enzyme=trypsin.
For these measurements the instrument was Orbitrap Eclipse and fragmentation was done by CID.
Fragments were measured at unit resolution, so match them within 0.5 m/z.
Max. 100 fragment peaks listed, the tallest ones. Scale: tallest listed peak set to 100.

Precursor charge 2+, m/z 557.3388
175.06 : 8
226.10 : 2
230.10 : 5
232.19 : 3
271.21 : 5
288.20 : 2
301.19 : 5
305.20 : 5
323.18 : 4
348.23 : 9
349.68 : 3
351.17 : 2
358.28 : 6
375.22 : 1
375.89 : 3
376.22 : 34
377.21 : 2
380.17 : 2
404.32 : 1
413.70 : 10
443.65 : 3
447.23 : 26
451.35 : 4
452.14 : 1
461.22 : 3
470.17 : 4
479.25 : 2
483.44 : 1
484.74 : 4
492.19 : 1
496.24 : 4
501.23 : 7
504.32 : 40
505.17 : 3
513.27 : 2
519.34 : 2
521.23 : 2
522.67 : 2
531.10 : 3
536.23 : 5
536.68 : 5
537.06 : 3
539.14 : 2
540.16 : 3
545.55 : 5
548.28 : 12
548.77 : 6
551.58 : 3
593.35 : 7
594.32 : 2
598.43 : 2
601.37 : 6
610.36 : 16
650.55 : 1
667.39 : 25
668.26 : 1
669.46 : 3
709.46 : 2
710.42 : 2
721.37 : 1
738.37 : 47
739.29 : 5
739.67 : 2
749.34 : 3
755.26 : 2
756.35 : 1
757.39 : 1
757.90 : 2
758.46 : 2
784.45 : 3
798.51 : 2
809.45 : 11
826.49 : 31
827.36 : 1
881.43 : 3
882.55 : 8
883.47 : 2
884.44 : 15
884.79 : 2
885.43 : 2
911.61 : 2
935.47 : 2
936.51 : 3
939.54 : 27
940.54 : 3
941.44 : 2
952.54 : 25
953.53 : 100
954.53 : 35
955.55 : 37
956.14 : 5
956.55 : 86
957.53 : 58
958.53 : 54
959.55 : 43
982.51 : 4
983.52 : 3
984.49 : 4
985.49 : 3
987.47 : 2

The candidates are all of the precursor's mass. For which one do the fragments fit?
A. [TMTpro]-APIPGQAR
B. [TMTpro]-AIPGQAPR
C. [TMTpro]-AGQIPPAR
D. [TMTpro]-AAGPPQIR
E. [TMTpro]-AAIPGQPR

D, which is [TMTpro]-AAGPPQIR. Looking at matched b and y ions, we get 4 for A, 4 for B, 4 for C, 13 for D and 6 for E.

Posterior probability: 99%
Labelled peaks: y(1) (175.06); y(2) (288.20); y(4) (513.27); y(5) (610.36); y(6) (667.39); y(7) (738.37); b(1) (376.22); b(2) (447.23); b(3) (504.32); b(4) (601.37); b(6) (826.49); b(7) (939.54); y(2)-NH3 (271.21); y(4)-NH3 (496.24); y(5)-NH3 (593.35); b(6)-NH3 (809.45); a(1) (348.23); a(6) (798.51); prec-H2O++ (548.28); b(1) iso1 (377.21); b(3) iso1 (505.17); y(5)-NH3 iso1 (594.32); y(6) iso1 (668.26); y(7) iso1 (739.29); b(6) iso1 (827.36); b(7) iso1 (940.54)